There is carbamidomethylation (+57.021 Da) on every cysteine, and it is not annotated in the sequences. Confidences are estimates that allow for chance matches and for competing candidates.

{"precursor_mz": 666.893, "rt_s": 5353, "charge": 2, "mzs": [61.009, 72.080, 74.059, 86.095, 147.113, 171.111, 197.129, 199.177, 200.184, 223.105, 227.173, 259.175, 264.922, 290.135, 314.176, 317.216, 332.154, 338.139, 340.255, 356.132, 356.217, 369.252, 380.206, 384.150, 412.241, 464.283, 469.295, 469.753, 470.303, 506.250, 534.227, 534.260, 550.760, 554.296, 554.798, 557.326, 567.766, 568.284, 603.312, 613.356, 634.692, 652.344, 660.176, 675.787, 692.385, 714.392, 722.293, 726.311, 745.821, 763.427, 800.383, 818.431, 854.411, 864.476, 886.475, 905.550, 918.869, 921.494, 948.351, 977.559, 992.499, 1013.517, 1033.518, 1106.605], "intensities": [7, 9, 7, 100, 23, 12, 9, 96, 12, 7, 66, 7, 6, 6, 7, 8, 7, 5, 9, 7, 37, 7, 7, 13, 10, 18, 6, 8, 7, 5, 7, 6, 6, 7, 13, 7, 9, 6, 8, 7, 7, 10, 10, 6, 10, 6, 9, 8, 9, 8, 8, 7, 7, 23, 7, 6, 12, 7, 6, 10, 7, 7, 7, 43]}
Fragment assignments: 147.113 [y1 +K] | 317.216 [y3 +GI] | 464.283 [y4 +F] | 692.385 [y6 +DI] | 763.427 [y7 +A] | 864.476 [y8 +T] | 977.559 [y9 +I] | 1106.605 [y10 +E] | 227.173 [b2 +LI] | 356.217 [b3 +E] | 469.295 [b4 +I] | 199.177 [a2] | 171.111 [internal-GI] | 74.059 [imm(T)] | 86.095 [imm(L/I)]
Proposed peptide: LIEITADIFGIK (99%)
PTMs: none; Molecular formula: C63H105N13O18; Bond coverage: 8 of 11; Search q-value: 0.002; Neutral mass: 1331.771 Da; Termini: one end was not made by the enzyme

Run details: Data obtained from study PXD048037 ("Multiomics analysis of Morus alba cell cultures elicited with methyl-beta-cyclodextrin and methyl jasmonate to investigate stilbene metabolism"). The sample material stems from Morus alba. Sample conditions: material: suspension culture cells; extract: total protein, phenol extraction, tryptic digest. enzyme=trypsin. The instrument in this experiment was 6550 iFunnel Q-TOF LC/MS; ions were fragmented by CID.